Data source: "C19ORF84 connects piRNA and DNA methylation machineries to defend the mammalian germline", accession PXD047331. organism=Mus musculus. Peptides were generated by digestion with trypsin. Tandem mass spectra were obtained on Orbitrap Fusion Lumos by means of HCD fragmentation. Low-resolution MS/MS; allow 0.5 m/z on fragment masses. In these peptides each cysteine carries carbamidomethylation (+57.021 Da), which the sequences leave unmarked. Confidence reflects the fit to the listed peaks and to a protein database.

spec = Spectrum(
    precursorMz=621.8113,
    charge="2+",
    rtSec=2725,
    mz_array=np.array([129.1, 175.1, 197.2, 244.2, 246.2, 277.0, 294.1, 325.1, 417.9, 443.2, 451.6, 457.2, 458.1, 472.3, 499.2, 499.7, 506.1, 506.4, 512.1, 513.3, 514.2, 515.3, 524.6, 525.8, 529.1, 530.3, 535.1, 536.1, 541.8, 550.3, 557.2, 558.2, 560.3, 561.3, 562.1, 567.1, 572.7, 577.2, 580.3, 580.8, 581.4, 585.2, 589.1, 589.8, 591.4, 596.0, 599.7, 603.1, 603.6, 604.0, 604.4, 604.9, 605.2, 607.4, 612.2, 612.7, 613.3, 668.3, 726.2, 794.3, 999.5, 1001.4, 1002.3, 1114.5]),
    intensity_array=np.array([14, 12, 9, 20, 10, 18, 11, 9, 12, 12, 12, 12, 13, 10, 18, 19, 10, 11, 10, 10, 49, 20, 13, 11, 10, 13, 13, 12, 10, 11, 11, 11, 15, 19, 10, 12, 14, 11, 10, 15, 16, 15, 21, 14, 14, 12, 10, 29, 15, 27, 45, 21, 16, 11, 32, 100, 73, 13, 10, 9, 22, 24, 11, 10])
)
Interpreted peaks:
175.1 y1 +R
581.4 y4 +YDK
668.3 y5 +S
999.5 y8 +PAY
1114.5 y9 +D
244.2 b2 +KD
612.7 precursor-H2O 2+
Interpretation: KDPAYSYDKR - fair